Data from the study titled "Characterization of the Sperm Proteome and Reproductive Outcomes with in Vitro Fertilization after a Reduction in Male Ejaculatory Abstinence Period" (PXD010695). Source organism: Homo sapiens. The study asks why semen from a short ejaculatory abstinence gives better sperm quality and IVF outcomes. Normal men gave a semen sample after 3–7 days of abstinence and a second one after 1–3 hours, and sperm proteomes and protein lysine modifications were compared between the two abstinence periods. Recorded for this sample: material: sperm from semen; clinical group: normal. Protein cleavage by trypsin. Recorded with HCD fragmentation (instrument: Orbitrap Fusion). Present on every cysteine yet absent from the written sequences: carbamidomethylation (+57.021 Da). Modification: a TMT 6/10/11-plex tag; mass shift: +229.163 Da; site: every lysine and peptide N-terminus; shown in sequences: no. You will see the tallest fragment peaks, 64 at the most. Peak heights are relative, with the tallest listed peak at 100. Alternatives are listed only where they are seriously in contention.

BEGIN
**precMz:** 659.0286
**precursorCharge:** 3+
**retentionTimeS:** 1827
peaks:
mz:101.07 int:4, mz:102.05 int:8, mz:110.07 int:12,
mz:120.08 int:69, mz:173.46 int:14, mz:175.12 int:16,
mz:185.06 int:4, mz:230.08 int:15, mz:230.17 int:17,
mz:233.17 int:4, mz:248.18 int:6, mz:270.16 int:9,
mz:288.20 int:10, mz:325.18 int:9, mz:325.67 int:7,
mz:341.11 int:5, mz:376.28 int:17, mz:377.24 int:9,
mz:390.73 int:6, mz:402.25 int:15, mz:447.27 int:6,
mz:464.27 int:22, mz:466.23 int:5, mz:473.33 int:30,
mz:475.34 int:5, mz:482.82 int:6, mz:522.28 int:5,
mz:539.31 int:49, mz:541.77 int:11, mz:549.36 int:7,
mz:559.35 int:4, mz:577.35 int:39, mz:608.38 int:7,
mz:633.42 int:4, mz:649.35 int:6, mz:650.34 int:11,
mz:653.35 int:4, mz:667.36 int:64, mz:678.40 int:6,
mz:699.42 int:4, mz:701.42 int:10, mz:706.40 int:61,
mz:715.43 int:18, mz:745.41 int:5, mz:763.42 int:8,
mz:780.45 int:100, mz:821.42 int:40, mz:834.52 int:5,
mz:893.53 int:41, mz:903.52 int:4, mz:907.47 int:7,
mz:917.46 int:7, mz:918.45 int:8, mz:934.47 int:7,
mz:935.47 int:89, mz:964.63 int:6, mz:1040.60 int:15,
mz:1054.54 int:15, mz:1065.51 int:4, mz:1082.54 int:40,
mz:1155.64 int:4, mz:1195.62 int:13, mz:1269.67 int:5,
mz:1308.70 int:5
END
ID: FSLEN[+0.9840]NFLLQHNIR, highly likely, 95%
Modifications: deamidation on N5; Molecular formula: C87[13C]4H140N23[15N]O25; Monoisotopic mass: 1974.0526 Da; Intensity explained: 82%; Protein match: Signal transducer and activator of transcription 1-alpha/beta (STAT1, P42224); Location: 71-84; Measured neutral mass: 1974.064 Da; Order taken from the database: none
Peaks accounted for: 175.12 (y1), 288.20 (y2), 402.25 (y3), 539.31 (y4), 270.16 (y4++), 667.36 (y5), 780.45 (y6), 390.73 (y6++), 893.53 (y7), 447.27 (y7++), 1040.60 (y8), 1269.67 (y10), 377.24 (b1), 464.27 (b2), 577.35 (b3), 706.40 (b4), 821.42 (b5), 935.47 (b6), 1082.54 (b7), 1195.62 (b8), 1308.70 (b9), 522.28 (y4-NH3), 650.34 (y5-NH3), 325.67 (y5-NH3++), 763.42 (y6-NH3), 559.35 (b3-H2O), 917.46 (b6-H2O), 918.45 (b6-NH3), 1065.51 (b7-NH3), 549.36 (a3), 678.40 (a4), 907.47 (a6), 1054.54 (a7), 653.35 (parent-NH3+++), 230.08 (internal N[+0.9840]N), 101.07 (Q immonium), 102.05 (E immonium), 110.07 (H immonium), 120.08 (F immonium), 230.17 (cleaved tag)